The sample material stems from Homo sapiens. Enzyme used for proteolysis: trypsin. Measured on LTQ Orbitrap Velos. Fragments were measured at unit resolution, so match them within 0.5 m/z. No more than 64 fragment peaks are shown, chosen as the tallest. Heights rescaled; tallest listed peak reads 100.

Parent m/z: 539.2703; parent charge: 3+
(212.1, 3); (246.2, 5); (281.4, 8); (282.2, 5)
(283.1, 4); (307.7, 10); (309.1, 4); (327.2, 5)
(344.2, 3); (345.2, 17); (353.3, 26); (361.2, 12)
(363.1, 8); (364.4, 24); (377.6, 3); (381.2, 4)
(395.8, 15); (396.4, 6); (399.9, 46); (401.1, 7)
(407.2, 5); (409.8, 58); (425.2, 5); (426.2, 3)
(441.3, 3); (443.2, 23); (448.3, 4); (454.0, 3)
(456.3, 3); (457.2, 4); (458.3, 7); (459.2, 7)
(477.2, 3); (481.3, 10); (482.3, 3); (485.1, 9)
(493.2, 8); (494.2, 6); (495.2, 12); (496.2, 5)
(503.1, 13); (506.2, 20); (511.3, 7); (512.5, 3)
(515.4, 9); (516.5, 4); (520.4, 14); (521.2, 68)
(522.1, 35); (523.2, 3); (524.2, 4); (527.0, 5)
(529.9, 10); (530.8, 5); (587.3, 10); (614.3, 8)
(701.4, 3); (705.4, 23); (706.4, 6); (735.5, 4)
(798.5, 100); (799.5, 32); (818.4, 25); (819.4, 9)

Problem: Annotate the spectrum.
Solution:
246.2  y2
353.3  b5^2
361.2  y3
399.9  y7^2
409.8  b6^2
456.3  y8^2
458.3  b7^2
515.4  b8^2
587.3  y5
701.4  y6
705.4  b5
706.4  b5+i
735.5  b12^2
798.5  y7
799.5  y7+i
818.4  b6
819.4  b6+i

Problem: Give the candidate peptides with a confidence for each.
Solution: RLM(+15.99)QC(+57.02)LPNPEDVK
Match confidence: 99%
Other candidates: none

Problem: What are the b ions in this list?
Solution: b5, b6, b7, b8 and b12.

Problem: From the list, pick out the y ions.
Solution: y2, y3, y5, y6, y7 and y8.

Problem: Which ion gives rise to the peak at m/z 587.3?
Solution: m/z 587.3: y5, the last 5 residues (PEDVK), charge 1+.

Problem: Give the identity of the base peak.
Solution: The m/z 798.5 peak is y7, meaning the last 7 residues (PNPEDVK), charge 1+.